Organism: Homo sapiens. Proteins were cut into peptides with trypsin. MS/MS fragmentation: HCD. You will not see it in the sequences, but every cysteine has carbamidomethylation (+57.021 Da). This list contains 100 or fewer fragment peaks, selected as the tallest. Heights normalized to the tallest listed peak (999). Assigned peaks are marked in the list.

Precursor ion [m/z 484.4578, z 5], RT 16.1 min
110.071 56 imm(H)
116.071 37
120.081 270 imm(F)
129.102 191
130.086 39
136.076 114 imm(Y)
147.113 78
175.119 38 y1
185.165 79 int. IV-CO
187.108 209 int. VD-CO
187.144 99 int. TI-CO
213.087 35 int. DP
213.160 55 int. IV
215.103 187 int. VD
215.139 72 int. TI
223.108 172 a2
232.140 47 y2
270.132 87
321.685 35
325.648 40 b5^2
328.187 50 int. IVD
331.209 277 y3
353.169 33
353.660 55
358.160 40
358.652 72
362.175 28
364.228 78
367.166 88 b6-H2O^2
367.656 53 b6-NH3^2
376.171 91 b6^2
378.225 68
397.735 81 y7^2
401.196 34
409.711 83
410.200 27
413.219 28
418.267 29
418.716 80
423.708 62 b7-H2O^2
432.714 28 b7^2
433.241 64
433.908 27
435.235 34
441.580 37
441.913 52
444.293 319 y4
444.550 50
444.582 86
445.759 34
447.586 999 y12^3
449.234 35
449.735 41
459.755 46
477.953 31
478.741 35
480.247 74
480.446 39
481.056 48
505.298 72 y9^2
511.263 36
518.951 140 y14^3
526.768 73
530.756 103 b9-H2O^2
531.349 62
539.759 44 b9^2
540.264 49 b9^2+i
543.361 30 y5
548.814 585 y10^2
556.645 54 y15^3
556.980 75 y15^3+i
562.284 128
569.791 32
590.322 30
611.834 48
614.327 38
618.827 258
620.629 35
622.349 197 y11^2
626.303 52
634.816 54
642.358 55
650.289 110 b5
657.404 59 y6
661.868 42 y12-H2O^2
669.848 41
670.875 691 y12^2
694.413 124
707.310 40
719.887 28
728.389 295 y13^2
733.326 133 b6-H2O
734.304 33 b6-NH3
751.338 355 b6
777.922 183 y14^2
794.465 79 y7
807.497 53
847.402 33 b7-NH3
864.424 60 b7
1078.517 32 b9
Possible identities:
* SYRDQTIVDPFSSKHNVIVGR | very strong, 99%
Precursor mass error: +3.1 ppm
Matched intensity: 70%
Protein match: Structural maintenance of chromosomes protein 3 (SMC3, Q9UQE7)
Residues: 13-33